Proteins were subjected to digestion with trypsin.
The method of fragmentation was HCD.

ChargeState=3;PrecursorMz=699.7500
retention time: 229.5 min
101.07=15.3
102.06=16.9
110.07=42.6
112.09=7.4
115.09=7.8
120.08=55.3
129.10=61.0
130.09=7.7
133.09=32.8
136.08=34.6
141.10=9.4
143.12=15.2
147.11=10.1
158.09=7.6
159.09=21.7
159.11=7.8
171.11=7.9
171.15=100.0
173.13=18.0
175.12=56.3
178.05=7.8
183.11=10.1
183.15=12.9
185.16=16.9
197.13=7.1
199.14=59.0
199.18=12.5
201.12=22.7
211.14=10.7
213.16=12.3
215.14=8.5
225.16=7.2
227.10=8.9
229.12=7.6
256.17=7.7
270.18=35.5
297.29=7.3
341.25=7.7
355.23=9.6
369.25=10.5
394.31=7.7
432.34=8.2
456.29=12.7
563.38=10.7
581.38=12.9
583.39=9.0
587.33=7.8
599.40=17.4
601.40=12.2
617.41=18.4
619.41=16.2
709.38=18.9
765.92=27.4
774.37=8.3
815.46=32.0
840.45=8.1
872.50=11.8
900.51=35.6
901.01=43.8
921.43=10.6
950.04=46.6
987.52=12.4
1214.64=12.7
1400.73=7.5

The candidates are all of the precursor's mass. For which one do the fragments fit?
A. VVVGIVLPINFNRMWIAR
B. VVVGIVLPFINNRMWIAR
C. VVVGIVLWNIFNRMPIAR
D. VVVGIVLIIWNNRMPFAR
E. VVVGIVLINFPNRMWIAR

Chosen: C (VVVGIVLWNIFNRMPIAR). A count of matched b and y ions gives 8 for A, 8 for B, 10 for C, 8 for D and 8 for E.

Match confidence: very likely, 90%
Peak labels: {"imm. R-NH3": 112.09, "imm. F": 120.08, "GI-CO internal": 143.12, "y1-NH3": 158.09, "imm. W": 159.09, "GI internal": 171.11, "a2": 171.15, "y1": 175.12, "PI-CO internal": 183.15, "IV-CO internal": 185.16, "b2": 199.14, "PI internal": 211.14, "IV internal": 213.16, "VVG internal": 256.17, "VGI internal": 270.18, "b4": 355.23, "VVGI internal": 369.25, "y4": 456.29, "y5": 587.33, "y11²⁺": 709.38, "y12²⁺": 765.92, "y13²⁺": 815.46, "y7-NH3": 840.45, "y15²⁺": 900.51, "y15²⁺ M+1": 901.01, "y16²⁺": 950.04, "y8-NH3": 987.52, "y10-NH3": 1214.64, "y11-NH3": 1400.73}